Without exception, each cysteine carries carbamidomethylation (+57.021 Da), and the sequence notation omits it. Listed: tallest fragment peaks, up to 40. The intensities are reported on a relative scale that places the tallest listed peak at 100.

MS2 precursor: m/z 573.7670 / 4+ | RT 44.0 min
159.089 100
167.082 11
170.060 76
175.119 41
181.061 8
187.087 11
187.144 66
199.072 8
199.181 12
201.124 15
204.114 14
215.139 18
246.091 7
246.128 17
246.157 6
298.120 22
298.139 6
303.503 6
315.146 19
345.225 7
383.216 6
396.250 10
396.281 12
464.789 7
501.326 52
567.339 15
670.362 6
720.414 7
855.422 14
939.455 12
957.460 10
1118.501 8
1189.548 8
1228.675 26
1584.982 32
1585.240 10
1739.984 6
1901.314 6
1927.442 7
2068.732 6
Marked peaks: 175.119 = y1, 501.326 = y4, 464.789 = y8(2+), 1228.675 = y11, 315.146 = b2, 670.362 = y6-17, 298.120 = b2-17, 159.089 = immonium W
Top hit: WQMNEDEMANDKLADGIRR - 90%
Mods: none; Elemental formula: C94H150N30O33S2; Monoisotopic mass: 2291.0423 Da; Error: -1.5 ppm; Matched intensity: 37%; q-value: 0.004; Protein: Transaldolase (G4LZK0); Residues: 290-308; Protein's organism: Schistosoma mansoni; Measured neutral mass: 2291.039 Da; Order taken from the database: W1-Q2, M3-M8, A9-D11, K12-D15, G16-R18

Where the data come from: Sample species: Schistosoma mansoni. Sample conditions: material: esophageal fragment; time: adult, 45 days after mouse infection. For digestion, trypsin was used.